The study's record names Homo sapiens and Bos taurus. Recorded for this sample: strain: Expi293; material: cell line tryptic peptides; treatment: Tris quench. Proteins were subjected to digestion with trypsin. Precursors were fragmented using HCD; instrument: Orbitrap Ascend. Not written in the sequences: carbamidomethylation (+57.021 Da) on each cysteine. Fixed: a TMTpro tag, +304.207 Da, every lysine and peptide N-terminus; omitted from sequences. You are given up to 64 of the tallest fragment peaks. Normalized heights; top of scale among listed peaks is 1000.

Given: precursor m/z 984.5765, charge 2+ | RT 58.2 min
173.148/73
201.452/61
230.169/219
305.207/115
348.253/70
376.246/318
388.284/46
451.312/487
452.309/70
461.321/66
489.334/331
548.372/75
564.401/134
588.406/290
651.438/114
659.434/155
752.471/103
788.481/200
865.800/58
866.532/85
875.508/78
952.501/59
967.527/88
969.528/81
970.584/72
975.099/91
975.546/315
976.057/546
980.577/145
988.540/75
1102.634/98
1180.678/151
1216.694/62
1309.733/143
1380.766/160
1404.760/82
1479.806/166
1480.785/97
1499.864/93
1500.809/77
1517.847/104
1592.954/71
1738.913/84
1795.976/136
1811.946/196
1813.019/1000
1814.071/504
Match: AIVAESLNNTSIK
Reliability: 0.99
Mods: only the fixed ones | Intensity explained: 54% | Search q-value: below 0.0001 | From protein: Replication factor C subunit 1 (RFC1, P35251) | Species: Homo sapiens | Stretches of unproven order: none
Identified fragments:
976.057  precursor-NH3^2
451.312  y1
489.334  b2
376.246  b1
588.406  b3
788.481  b5
1479.806  y11
1380.766  y10
659.434  b4
1180.678  y8
980.577  y6
1309.733  y9
564.401  y2
651.438  y3
1517.847  b12
752.471  y4
1102.634  b8
1499.864  b12-H2O
866.532  y5
1404.760  b11
875.508  b6
1500.809  b12-NH3
970.584  b7-H2O
348.253  a1
1216.694  b9